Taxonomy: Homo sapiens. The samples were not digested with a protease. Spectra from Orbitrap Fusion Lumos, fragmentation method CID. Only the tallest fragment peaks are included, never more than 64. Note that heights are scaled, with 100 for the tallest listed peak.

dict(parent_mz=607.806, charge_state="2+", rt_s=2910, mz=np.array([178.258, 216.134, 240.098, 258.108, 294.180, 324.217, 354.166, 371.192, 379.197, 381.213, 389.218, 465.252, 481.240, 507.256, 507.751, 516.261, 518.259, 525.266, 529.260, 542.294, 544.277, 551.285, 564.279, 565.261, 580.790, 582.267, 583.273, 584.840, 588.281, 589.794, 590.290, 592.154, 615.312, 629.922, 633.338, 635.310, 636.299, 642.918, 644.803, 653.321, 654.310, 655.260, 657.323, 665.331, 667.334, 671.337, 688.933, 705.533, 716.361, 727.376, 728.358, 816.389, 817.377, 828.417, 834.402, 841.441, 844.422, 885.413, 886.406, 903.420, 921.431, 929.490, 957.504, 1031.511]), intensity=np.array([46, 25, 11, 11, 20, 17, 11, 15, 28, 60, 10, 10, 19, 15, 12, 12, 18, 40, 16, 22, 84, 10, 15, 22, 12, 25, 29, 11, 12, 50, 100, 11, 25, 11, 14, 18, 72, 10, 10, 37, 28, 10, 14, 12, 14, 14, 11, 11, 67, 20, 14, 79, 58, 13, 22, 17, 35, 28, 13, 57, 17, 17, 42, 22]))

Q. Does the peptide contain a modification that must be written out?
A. No reportable modification.

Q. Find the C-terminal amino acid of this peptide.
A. F, phenylalanine.

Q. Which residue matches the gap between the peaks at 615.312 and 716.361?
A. Measured gap 101.049 versus residue mass 101.048: a match to threonine (T).

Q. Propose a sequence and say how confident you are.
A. QEIQTAYSKF (prob. 99%)

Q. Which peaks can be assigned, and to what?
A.
- 544.277: y4
- 816.389: b7-H2O
- 716.361: y6
- 381.213: y3
- 817.377: b7-NH3
- 903.420: b8-H2O
- 957.504: y8
- 525.266: b9^2+
- 653.321: b6-H2O
- 844.422: y7
- 583.273: b5-NH3
- 654.310: b6-NH3
- 379.197: internal YSK
- 615.312: y5
- 216.134: internal SK
- 834.402: b7
- 1031.511: b9-H2O
- 294.180: y2
- 481.240: b4-H2O
- 921.431: b8
- 371.192: b3
- 671.337: b6
- 516.261: b9-H2O^2+
- 240.098: b2-H2O
- 258.108: b2
- 354.166: b3-NH3

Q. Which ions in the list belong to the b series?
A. b2, b3, b6, b7, b8 and b9.